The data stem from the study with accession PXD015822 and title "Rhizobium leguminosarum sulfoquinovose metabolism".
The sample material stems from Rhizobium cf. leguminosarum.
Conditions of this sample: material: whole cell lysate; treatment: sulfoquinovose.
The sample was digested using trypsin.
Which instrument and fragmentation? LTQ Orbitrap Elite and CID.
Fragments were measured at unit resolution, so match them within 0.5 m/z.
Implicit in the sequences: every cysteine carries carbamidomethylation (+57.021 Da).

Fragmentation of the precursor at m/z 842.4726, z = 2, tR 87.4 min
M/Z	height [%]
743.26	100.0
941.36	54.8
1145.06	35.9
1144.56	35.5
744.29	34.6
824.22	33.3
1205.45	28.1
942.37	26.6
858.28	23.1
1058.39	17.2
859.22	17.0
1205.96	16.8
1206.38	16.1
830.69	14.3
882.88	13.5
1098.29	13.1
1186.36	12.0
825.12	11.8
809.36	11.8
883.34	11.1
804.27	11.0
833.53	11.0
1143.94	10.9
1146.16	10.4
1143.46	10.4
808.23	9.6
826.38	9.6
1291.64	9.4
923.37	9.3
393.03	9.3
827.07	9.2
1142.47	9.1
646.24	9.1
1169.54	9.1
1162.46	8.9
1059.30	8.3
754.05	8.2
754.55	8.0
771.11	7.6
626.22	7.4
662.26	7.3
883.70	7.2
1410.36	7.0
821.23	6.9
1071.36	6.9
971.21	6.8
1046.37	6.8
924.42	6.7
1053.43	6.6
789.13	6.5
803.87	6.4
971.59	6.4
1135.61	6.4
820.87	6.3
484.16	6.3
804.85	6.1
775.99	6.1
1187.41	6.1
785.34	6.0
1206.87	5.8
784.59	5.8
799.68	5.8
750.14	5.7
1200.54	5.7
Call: VLATLQSLDPPGVFAR
How sure: 0.99
Mods: none
Theoretical neutral mass: 1682.9356 Da
Error: -2.9 ppm
Intensity explained: 43%
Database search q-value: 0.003
Precursor neutral mass: 1682.931 Da
Order not shown by the fragments: V1-L5, S7-L8, G12-V13, F14-R16
Peak annotations:
  393.03 y3
  646.24 y6
  743.26 y7
  858.28 y8
  1058.39 y10
  1186.36 y11
  626.22 b6
  826.38 b8
  941.36 b9
  1135.61 b11
  1291.64 b13
  1169.54 y11-NH3
  809.36 b8-NH3
  923.37 b9-H2O
  833.53 precursor-H2O²⁺
  744.29 y7 M+1
  942.37 b9 M+1
  1059.30 y10 M+1
  1187.41 y11 M+1